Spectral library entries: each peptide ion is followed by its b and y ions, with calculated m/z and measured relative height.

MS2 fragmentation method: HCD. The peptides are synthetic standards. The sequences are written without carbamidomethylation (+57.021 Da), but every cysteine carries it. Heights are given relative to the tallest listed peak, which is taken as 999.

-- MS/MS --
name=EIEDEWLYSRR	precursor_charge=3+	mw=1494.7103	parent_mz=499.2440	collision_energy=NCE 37
175.119[430] <y1>
209.630[30] <y3++>
243.134[40] <b2>
291.161[220] <y4++>
331.220[20] <y2>
347.703[360] <y5++>
418.252[80] <y3>
440.743[719] <y6++>
505.264[899] <y7++>
562.778[739] <y8++>
581.315[170] <y4>
627.299[999] <y9++>
683.841[60] <y10++>
694.399[100] <y5>
880.479[30] <y6>

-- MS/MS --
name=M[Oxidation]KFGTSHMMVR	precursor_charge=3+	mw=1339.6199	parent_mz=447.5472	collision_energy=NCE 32
175.119[689] <y1>
240.617[30] <b4++>
268.638[50] <y4++>
274.187[110] <y2>
276.138[70] <b2>
334.657[30] <b6++>
337.167[370] <y5++>
380.683[210] <y6++>
403.187[70] <b7++>
405.228[539] <y3>
423.206[80] <b3>
431.207[130] <y7++>
459.718[400] <y8++>
480.228[30] <b4>
533.252[539] <y9++>
536.268[999] <y4>
597.300[150] <y10++>
668.307[70] <b6>
673.327[300] <y5>
760.359[210] <y6>
861.407[80] <y7>
918.428[230] <y8>
1065.497[60] <y9>

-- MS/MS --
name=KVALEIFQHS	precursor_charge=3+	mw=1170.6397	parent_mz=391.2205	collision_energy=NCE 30
106.050[170] <y1>
228.171[30] <b2>
243.109[999] <y2>
259.622[220] <y4++>
271.171[10] <b5++>
299.208[240] <b3>
316.164[50] <y5++>
371.167[210] <y3>
412.292[500] <b4>
518.236[829] <y4>
541.334[669] <b5>
631.320[180] <y5>
654.419[110] <b6>
760.362[10] <y6>

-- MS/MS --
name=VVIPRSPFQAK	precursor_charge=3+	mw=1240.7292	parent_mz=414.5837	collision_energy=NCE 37
147.113[789] <y1>
199.144[659] <b2>
218.150[679] <y2>
346.208[90] <y3>
417.235[20] <y7++>
465.761[729] <y8++>
493.277[60] <y4>
522.303[290] <y9++>
571.838[70] <y10++>
590.330[100] <y5>
677.362[110] <y6>
833.463[80] <y7>
930.516[999] <y8>
1043.600[20] <y9>

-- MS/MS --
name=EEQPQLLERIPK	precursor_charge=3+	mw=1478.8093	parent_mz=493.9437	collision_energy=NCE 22
244.166[20] <y2>
259.092[20] <b2>
321.700[10] <y5++>
378.242[40] <y6++>
434.784[40] <y7++>
498.814[30] <y8++>
547.340[999] <y9++>
611.369[100] <y10++>
675.891[10] <y11++>
868.561[10] <y7>